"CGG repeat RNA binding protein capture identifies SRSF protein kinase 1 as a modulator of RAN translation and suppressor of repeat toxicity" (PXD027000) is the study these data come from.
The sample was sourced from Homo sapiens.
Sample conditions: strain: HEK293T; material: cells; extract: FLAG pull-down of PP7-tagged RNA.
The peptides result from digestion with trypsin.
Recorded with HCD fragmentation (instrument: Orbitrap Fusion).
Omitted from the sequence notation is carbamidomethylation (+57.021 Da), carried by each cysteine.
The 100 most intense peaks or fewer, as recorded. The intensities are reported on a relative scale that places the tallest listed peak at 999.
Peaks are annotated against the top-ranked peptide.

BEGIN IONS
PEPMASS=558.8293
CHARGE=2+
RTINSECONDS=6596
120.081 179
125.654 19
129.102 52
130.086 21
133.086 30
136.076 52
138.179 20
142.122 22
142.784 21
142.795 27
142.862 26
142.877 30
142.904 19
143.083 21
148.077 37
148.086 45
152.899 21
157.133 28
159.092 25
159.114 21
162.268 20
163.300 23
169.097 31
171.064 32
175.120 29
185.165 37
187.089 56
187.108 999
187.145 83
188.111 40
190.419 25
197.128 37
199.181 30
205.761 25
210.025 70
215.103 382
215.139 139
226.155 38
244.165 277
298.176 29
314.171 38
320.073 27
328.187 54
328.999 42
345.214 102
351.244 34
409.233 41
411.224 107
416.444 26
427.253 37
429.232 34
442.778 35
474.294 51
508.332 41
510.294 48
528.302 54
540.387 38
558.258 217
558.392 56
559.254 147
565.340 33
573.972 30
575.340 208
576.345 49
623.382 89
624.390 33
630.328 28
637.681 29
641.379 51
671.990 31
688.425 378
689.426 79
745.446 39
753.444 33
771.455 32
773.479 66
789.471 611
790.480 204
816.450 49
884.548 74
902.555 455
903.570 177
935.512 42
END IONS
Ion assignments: y1 at 175.120; y5 at 688.425; y6 at 789.471; y7 at 902.555; b2 at 215.103; b3 at 328.187; b4 at 429.232; y6-H2O at 771.455; y7-H2O at 884.548; y7-H2O 2+ at 442.778; b4-H2O at 411.224; a2 at 187.108; int(IT-CO) at 187.145; int(IT-H2O) at 197.128; int(IT) at 215.139; Imm-F at 120.081; a2 iso1 at 188.111; y5 iso1 at 689.426; y6 iso1 at 790.480
Matches: {"VDITFIPRR": "80%"}